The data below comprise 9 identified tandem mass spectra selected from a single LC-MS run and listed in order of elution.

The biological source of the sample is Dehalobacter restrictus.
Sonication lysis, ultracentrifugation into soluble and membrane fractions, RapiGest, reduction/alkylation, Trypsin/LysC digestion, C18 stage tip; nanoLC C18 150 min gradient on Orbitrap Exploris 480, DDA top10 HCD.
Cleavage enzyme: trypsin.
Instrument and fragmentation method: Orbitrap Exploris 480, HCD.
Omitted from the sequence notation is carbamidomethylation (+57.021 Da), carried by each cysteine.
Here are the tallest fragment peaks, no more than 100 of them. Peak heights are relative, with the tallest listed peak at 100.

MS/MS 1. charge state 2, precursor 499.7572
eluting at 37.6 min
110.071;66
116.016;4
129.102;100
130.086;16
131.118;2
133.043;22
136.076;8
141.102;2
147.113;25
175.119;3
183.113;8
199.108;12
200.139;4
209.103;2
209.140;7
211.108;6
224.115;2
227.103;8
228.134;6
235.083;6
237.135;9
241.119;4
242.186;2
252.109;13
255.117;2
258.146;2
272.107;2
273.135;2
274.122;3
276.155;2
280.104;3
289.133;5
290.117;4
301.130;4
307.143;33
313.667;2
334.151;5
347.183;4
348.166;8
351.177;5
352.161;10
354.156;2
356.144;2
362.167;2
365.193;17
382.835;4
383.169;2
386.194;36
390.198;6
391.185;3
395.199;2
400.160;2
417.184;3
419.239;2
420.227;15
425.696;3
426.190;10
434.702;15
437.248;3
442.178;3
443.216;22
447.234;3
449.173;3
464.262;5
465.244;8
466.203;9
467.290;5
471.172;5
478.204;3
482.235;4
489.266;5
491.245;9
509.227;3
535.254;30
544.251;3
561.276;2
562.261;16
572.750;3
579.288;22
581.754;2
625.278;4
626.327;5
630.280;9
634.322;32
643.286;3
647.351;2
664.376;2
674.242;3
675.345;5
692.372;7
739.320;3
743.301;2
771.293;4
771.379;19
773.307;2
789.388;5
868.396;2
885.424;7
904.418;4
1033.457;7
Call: INHVDICK
Chance of being right: 0.99
Mods: only the fixed ones
Matched intensity: 73%
Protein's organism: Dehalobacter restrictus
Fragment annotation: {"110.071": "immonium H", "129.102": "y1-H2O+", "130.086": "y1-NH3+", "133.043": "immonium C(cam)", "147.113": "y1+", "200.139": "a2+", "209.140": "int. HV-CO", "211.108": "b2-NH3+", "224.115": "int. NH-CO", "228.134": "b2+", "237.135": "int. HV", "252.109": "int. NH", "274.122": "int. IC", "289.133": "y2-H2O+", "290.117": "y2-NH3+", "307.143": "y2+", "347.183": "b3-H2O+", "348.166": "b3-NH3+", "351.177": "int. NHV", "352.161": "int. HVD", "365.193": "b3+", "386.194": "y6++", "420.227": "y3+", "434.702": "y7-NH3++", "443.216": "y7++", "447.234": "b4-NH3+", "464.262": "b4+", "465.244": "int. HVDI", "466.203": "int. NHVD", "491.245": "prec-NH3++", "535.254": "y4+", "561.276": "b5-H2O+", "562.261": "b5-NH3+", "579.288": "b5+", "634.322": "y5+", "664.376": "a6+", "675.345": "b6-NH3+", "692.372": "b6+", "771.379": "y6+", "868.396": "y7-NH3+", "885.424": "y7+"}

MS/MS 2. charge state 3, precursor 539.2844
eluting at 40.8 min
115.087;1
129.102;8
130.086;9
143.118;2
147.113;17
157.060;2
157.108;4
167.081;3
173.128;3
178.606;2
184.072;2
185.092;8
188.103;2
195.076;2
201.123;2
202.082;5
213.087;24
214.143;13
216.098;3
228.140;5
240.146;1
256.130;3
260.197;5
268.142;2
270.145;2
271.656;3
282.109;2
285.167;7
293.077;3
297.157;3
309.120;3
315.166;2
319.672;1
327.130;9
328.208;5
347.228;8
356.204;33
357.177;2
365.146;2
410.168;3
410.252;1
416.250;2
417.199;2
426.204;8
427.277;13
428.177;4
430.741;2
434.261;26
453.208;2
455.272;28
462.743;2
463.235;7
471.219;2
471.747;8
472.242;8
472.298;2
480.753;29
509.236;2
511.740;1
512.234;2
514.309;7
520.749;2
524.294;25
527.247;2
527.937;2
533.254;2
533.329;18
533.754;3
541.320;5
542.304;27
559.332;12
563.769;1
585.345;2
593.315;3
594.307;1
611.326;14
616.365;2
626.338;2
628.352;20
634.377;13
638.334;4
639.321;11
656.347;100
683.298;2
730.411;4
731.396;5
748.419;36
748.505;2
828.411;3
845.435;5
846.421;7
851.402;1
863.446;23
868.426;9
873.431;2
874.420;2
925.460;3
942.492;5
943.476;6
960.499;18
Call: RQAVSNPDNTVSSIK
Chance of being right: 0.99
Mods: none
Matched intensity: 83%
Protein's organism: Dehalobacter restrictus
Fragment annotation: {"129.102": "y1-H2O+", "130.086": "y1-NH3+", "147.113": "y1+", "173.128": "int. TV-CO", "178.606": "b3++", "184.072": "int. SN-H2O", "185.092": "int. PD-CO", "188.103": "int. NT-CO", "201.123": "int. TV", "202.082": "int. SN", "213.087": "int. PD", "216.098": "int. NT", "228.140": "b4++", "260.197": "y2+", "268.142": "b2-NH3+", "271.656": "b5++", "285.167": "b2+", "297.157": "int. NTV-H2O", "315.166": "int. NTV", "319.672": "b6-H2O++", "327.130": "int. NPD", "328.208": "a3+", "347.228": "y3+", "356.204": "b3+", "416.250": "y4-H2O+", "426.204": "b8-NH3++", "427.277": "a4+", "428.177": "int. PDNT", "434.261": "y4+", "455.272": "b4+", "471.747": "y9-H2O++", "472.242": "y9-NH3++", "480.753": "y9++", "514.309": "a5+", "524.294": "b5-H2O+", "527.247": "int. PDNTV", "533.254": "b10-H2O++", "533.329": "y5+", "533.754": "b10-NH3++", "542.304": "b5+", "616.365": "y6-H2O+", "628.352": "a6+", "634.377": "y6+", "638.334": "b6-H2O+", "639.321": "b6-NH3+", "656.347": "b6+", "730.411": "y7-H2O+", "731.396": "y7-NH3+", "748.419": "y7+", "845.435": "y8-H2O+", "846.421": "y8-NH3+", "851.402": "b8-NH3+", "863.446": "y8+", "868.426": "b8+", "942.492": "y9-H2O+", "943.476": "y9-NH3+", "960.499": "y9+"}

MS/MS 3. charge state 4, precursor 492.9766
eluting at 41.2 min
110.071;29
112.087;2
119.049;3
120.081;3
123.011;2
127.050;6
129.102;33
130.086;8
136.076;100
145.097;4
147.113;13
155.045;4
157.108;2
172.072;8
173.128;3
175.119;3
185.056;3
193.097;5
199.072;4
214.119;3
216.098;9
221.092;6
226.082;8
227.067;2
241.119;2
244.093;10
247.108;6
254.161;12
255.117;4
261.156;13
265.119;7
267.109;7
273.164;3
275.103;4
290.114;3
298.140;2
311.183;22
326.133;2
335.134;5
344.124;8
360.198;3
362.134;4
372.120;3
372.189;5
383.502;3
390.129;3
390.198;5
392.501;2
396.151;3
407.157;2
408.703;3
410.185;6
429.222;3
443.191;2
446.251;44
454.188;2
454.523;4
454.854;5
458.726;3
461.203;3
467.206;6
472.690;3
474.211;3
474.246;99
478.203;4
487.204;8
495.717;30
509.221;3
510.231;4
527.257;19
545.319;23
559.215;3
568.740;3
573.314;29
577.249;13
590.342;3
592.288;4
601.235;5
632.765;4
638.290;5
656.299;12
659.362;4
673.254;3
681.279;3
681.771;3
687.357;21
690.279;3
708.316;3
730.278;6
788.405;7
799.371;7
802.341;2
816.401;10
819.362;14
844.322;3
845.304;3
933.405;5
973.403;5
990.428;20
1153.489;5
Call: RPGYVNEYGNYEHENK
Chance of being right: 0.99
Mods: none
Matched intensity: 81%
Protein's organism: Dehalobacter restrictus
Fragment annotation: {"110.071": "immonium H", "112.087": "immonium R-NH3", "129.102": "y1-H2O+", "130.086": "y1-NH3+", "136.076": "immonium Y", "147.113": "y1+", "172.072": "int. GN", "193.097": "int. GY-CO", "214.119": "int. VN", "216.098": "int. NE-CO", "221.092": "int. GY", "226.082": "int. NE-H2O", "244.093": "int. NE", "254.161": "b2+", "261.156": "y2+", "267.109": "int. EH", "311.183": "b3+", "335.134": "int. YGN", "372.189": "y3-H2O+", "390.198": "y3+", "396.151": "int. EHE", "407.157": "int. NEY", "408.703": "b7++", "410.185": "y6++", "446.251": "a4+", "467.206": "y7++", "474.246": "b4+", "487.204": "y8-NH3++", "495.717": "y8++", "510.231": "y4-NH3+", "527.257": "y4+", "545.319": "a5+", "559.215": "int. YEHE", "568.740": "y9-NH3++", "573.314": "b5+", "577.249": "y9++", "632.765": "y10-H2O++", "638.290": "y5-H2O+", "656.299": "y5+", "659.362": "a6+", "687.357": "b6+", "690.279": "y11-NH3++", "788.405": "a7+", "799.371": "b7-NH3+", "802.341": "y6-NH3+", "816.401": "b7+", "819.362": "y6+", "933.405": "y7+", "973.403": "y8-NH3+", "990.428": "y8+", "1153.489": "y9+"}

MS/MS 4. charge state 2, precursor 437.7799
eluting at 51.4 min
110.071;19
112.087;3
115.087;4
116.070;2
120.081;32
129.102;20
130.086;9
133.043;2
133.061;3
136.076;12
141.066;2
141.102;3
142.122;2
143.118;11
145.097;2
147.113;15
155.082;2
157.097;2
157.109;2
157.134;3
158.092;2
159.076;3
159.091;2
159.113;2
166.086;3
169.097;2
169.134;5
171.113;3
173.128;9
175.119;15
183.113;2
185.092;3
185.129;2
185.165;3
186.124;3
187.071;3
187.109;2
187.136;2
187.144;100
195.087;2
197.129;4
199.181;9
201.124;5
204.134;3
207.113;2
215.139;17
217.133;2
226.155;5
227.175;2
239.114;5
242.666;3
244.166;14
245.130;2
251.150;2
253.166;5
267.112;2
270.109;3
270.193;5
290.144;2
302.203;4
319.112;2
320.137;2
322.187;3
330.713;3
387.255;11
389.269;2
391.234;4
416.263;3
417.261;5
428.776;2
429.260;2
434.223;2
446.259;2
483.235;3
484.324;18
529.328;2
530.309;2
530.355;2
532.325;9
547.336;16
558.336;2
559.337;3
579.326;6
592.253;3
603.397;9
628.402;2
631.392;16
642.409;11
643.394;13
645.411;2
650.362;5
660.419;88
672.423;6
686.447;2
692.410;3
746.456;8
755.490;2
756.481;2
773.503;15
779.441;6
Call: TLIRFPK
Chance of being right: 0.99
Mods: none
Matched intensity: 63%
Protein's organism: Dehalobacter restrictus
Fragment annotation: {"112.087": "immonium R-NH3", "120.081": "immonium F", "129.102": "y1-H2O+", "130.086": "y1-NH3+", "147.113": "y1+", "187.144": "a2+", "197.129": "b2-H2O+", "199.181": "int. LI-CO", "215.139": "b2+", "217.133": "int. FP-CO", "226.155": "y2-H2O+", "227.175": "int. LI", "242.666": "b4++", "244.166": "y2+", "245.130": "int. FP", "270.193": "int. IR", "330.713": "y5++", "387.255": "y6++", "391.234": "y3+", "417.261": "int. IRF", "428.776": "prec-H2O++", "484.324": "b4+", "529.328": "y4-H2O+", "530.309": "y4-NH3+", "547.336": "y4+", "603.397": "a5+", "631.392": "b5+", "643.394": "y5-NH3+", "660.419": "y5+", "756.481": "y6-NH3+", "773.503": "y6+"}

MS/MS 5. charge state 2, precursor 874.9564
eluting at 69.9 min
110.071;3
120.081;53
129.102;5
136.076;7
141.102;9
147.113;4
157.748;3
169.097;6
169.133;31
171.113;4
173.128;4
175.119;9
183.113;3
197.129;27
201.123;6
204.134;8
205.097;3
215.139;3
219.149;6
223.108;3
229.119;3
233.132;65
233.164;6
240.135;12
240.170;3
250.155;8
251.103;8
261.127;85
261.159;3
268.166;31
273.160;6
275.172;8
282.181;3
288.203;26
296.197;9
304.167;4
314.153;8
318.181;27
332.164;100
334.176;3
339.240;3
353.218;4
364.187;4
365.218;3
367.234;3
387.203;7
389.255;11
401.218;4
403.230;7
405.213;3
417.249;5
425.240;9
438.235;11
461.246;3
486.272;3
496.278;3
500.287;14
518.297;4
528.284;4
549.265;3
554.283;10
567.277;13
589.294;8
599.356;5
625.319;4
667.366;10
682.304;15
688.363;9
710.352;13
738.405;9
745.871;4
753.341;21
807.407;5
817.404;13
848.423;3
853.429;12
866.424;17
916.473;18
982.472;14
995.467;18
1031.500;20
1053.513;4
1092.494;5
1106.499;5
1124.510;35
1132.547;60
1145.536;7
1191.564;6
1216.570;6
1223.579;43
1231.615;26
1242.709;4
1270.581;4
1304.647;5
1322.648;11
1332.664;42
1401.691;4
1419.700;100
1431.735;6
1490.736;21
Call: LGFVTVTDVEVADDLR
Chance of being right: 0.99
Mods: none
Matched intensity: 28%
Protein's organism: Dehalobacter restrictus
Fragment annotation: {"120.081": "immonium F", "171.113": "b2+", "175.119": "y1+", "288.203": "y2+", "304.167": "int. GFV", "318.181": "b3+", "389.255": "a4+", "403.230": "y3+", "405.213": "int. GFVT", "417.249": "b4+", "500.287": "b5-H2O+", "518.297": "b5+", "589.294": "y5+", "599.356": "b6-H2O+", "688.363": "y6+", "817.404": "y7+", "916.473": "y8+", "1031.500": "y9+", "1132.547": "y10+", "1231.615": "y11+", "1332.664": "y12+", "1431.735": "y13+"}
Another precursor seems to contribute: M(+15.99)IAPVVEELADEYAGK (2+), giving y1+ 147.113, y2+ 204.134, b2+ 261.127, y3+ 275.172, b3+ 332.164, y4+ 438.235, b5+ 528.284, y5+ 567.277, y6+ 682.304, y7+ 753.341, y8+ 866.424, y9+ 995.467, y10+ 1124.510, y11+ 1223.579, y12+ 1322.648, y13+ 1419.700, y14+ 1490.736

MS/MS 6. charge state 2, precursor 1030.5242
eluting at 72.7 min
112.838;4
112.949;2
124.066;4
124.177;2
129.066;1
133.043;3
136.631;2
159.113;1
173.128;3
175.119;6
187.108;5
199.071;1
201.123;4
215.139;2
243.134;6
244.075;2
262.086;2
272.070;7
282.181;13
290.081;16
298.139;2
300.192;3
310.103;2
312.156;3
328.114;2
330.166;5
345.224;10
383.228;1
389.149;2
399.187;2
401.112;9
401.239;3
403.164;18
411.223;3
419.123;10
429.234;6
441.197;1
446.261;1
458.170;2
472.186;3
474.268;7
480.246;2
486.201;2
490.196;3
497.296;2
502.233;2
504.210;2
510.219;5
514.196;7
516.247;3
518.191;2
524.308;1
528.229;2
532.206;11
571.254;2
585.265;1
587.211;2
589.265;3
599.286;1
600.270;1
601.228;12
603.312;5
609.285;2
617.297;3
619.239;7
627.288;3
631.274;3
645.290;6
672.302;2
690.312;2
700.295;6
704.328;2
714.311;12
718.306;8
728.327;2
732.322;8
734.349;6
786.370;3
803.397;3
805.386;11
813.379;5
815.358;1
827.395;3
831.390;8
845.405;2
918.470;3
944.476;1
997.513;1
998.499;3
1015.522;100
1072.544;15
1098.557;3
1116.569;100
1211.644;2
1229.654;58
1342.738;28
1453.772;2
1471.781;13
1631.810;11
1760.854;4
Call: VSIECELITPIAMEEGLR
Chance of being right: 0.99
Mods: only the fixed ones
Matched intensity: 79%
Protein's organism: Dehalobacter restrictus
Fragment annotation: {"133.043": "immonium C(cam)", "159.113": "a2+", "173.128": "int. SI-CO", "175.119": "y1+", "187.108": "b2+", "201.123": "int. SI", "215.139": "int. IT", "243.134": "int. IE", "262.086": "int. EC-CO", "272.070": "int. EC-H2O", "282.181": "b3-H2O+", "290.081": "int. EC", "300.192": "b3+", "312.156": "int. SIE-H2O", "330.166": "int. SIE", "345.224": "y3+", "383.228": "int. TPIA", "401.112": "int. ECE-H2O", "401.239": "a4+", "403.164": "int. IEC", "411.223": "b4-H2O+", "419.123": "int. ECE", "429.234": "b4+", "474.268": "y4+", "490.196": "int. SIEC", "516.247": "int. CELI", "532.206": "int. IECE", "571.254": "b5-H2O+", "589.265": "b5+", "603.312": "y5+", "690.312": "a6+", "700.295": "b6-H2O+", "718.306": "b6+", "734.349": "y6+", "803.397": "a7+", "805.386": "y7+", "813.379": "b7-H2O+", "831.390": "b7+", "918.470": "y8+", "944.476": "b8+", "997.513": "y9-H2O+", "998.499": "y9-NH3+", "1015.522": "y9+", "1098.557": "y10-H2O+", "1116.569": "y10+", "1211.644": "y11-H2O+", "1229.654": "y11+", "1342.738": "y12+", "1453.772": "y13-H2O+", "1471.781": "y13+", "1631.810": "y14+", "1760.854": "y15+"}

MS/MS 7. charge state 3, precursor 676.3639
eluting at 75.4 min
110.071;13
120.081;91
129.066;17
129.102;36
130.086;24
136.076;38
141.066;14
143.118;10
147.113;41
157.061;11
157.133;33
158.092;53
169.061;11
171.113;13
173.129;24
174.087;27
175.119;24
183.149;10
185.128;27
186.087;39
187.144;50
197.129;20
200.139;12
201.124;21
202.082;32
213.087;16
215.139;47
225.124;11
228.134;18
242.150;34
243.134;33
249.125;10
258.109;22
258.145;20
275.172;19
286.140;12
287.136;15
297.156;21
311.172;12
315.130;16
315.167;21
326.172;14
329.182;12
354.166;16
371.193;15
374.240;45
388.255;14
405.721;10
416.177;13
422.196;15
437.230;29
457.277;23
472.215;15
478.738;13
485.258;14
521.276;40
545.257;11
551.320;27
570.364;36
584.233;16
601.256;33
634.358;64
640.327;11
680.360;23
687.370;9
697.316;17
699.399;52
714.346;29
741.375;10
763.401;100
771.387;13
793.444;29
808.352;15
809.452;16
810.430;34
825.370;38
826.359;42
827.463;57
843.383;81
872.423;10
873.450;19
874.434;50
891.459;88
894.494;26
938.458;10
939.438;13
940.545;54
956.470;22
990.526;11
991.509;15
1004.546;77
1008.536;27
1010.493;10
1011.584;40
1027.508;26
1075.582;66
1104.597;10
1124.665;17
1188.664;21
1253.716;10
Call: NSIETLFTLNTLEYLQK
Chance of being right: 0.99
Mods: none
Matched intensity: 21%
Protein's organism: Dehalobacter restrictus
Fragment annotation: {"120.081": "immonium F", "129.102": "y1-H2O+", "130.086": "y1-NH3+", "136.076": "immonium Y", "147.113": "y1+", "174.087": "a2+", "202.082": "b2+", "258.145": "y2-NH3+", "275.172": "y2+", "297.156": "b3-H2O+", "315.167": "b3+", "388.255": "y3+", "545.257": "b5+", "551.320": "y4+", "640.327": "b6-H2O+", "680.360": "y5+", "793.444": "y6+", "894.494": "y7+", "990.526": "y8-H2O+", "991.509": "y8-NH3+", "1008.536": "y8+", "1104.597": "y9-NH3+"}

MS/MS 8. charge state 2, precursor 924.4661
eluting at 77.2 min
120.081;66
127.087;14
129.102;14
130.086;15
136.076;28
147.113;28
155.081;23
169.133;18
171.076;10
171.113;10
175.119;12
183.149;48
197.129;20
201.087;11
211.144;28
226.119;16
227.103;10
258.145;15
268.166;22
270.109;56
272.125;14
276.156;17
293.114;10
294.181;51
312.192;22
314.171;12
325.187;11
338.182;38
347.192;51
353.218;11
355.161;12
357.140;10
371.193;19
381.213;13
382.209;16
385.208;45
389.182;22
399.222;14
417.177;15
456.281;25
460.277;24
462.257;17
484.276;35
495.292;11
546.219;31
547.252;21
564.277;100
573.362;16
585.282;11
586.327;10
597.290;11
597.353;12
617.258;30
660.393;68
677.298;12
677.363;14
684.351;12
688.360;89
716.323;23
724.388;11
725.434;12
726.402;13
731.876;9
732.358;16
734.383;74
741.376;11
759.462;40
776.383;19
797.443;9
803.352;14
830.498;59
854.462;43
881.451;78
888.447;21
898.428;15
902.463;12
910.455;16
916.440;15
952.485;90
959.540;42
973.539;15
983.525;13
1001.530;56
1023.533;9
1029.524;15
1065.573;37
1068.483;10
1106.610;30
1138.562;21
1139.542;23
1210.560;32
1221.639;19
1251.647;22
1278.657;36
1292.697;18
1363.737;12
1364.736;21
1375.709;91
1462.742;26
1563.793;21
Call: GPAEELLDLADYVSEVK
Chance of being right: 0.85
Mods: none
Matched intensity: 11%
Protein's organism: Dehalobacter restrictus
Fragment annotation: {"127.087": "a2+", "129.102": "y1-H2O+", "130.086": "y1-NH3+", "136.076": "immonium Y", "147.113": "y1+", "155.081": "b2+", "226.119": "b3+", "355.161": "b4+", "462.257": "y4+", "597.290": "b6+", "724.388": "y6+", "910.455": "y8+", "1023.533": "y9+", "1138.562": "y10+", "1251.647": "y11+", "1364.736": "y12+"}

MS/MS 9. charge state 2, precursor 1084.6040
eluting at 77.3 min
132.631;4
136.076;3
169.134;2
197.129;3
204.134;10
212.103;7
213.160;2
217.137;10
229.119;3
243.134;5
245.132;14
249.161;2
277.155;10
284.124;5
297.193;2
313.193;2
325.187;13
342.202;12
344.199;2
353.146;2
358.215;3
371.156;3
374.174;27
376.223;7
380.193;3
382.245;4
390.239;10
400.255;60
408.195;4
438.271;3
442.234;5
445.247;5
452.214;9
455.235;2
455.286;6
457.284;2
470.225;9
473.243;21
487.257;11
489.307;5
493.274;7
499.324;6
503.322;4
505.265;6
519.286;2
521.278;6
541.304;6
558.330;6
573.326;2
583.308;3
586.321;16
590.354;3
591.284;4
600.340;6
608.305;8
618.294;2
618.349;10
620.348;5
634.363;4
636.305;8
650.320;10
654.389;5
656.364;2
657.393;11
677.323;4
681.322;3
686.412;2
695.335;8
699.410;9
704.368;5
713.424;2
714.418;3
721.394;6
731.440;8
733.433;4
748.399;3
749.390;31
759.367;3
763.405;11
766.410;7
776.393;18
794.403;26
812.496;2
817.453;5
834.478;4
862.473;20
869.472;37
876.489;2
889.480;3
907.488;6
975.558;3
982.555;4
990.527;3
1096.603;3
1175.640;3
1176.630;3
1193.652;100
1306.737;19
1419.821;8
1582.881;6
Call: MLEVLYLIPNIPDASVPVGK
Chance of being right: 0.99
Mods: none
Matched intensity: 67%
Protein's organism: Dehalobacter restrictus
Fragment annotation: {"136.076": "immonium Y", "169.134": "int. VP-CO", "197.129": "int. VP", "204.134": "y2+", "212.103": "int. PN", "213.160": "int. VL", "217.137": "a2+", "229.119": "int. EV", "243.134": "int. LE", "245.132": "b2+", "249.161": "int. LY-CO", "277.155": "int. LY", "284.124": "int. PDA", "325.187": "int. IPN", "342.202": "int. LEV", "371.156": "int. PDAS", "374.174": "b3+", "376.223": "int. VLY", "382.245": "y4-H2O+", "390.239": "int. LYL", "400.255": "y4+", "438.271": "int. LIPN", "445.247": "a4+", "455.235": "b4-H2O+", "455.286": "int. LEVL", "470.225": "int. PDASV", "473.243": "b4+", "489.307": "int. VLYL", "499.324": "y5+", "503.322": "int. LYLI", "505.265": "int. EVLY", "558.330": "a5+", "586.321": "b5+", "608.305": "int. PNIPDA", "657.393": "y7+", "721.394": "a6+", "749.390": "b6+", "834.478": "a7+", "862.473": "b7+", "869.472": "y9+", "975.558": "b8+", "982.555": "y10+", "1096.603": "y11+", "1175.640": "y12-H2O+", "1176.630": "y12-NH3+", "1193.652": "y12+", "1306.737": "y13+", "1419.821": "y14+"}